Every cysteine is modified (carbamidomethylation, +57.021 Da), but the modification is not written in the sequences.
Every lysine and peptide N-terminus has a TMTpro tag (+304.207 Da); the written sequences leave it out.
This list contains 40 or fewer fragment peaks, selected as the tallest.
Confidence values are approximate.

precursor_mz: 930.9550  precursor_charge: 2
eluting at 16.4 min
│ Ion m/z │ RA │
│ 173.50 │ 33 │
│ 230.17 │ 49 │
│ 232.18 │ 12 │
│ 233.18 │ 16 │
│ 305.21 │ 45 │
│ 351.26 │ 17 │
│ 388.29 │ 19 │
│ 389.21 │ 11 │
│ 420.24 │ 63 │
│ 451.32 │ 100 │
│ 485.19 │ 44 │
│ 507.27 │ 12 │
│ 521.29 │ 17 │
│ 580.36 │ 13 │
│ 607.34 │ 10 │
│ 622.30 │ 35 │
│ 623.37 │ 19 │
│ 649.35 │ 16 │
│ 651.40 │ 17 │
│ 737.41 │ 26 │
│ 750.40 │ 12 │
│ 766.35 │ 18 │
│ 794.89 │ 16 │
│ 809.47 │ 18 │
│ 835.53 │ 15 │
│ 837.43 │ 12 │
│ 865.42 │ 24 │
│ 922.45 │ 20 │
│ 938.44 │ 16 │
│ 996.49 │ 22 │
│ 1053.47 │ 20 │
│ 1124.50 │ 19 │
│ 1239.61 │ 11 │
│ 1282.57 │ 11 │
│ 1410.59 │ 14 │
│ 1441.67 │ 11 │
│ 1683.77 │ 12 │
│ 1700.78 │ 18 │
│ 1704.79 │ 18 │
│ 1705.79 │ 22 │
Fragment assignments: [(451.32, "y1"), (623.37, "y3"), (737.41, "y4"), (996.49, "y7"), (1239.61, "y10"), (1441.67, "y12"), (420.24, "b1"), (507.27, "b2"), (622.30, "b3"), (766.35, "b5"), (865.42, "b6"), (922.45, "b7"), (1124.50, "b9"), (1410.59, "b12"), (837.43, "a6"), (305.21, "whole tag")]
Peptide call: DSDSGVGSDNGDK
How sure: very high, 99%
Precursor error: -2.1 ppm; Matched intensity: 50%; Bond coverage: 9 of 12; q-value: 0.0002; Protein: Leucine rich repeats and calponin homology domain containing 1 (Lrch1, F7FCE7); Organism: Rattus norvegicus; Neutral mass: 1859.895 Da; Residues the ladder does not order: S4-G5, S8-D9, G11-D12
Another precursor seems to contribute: DSGASTDDSAAEK, 2+, precursor 931.47. Ions: y2 580.36, y3 651.40, y5 809.47, b7 938.44, b8 1053.47, b11 1282.57

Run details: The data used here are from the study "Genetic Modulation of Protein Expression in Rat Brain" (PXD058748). Sample organism: Rattus norvegicus. Sample details: material: whole brain. The proteins had been digested by trypsin. Instrument = Orbitrap Fusion; fragmentation = HCD.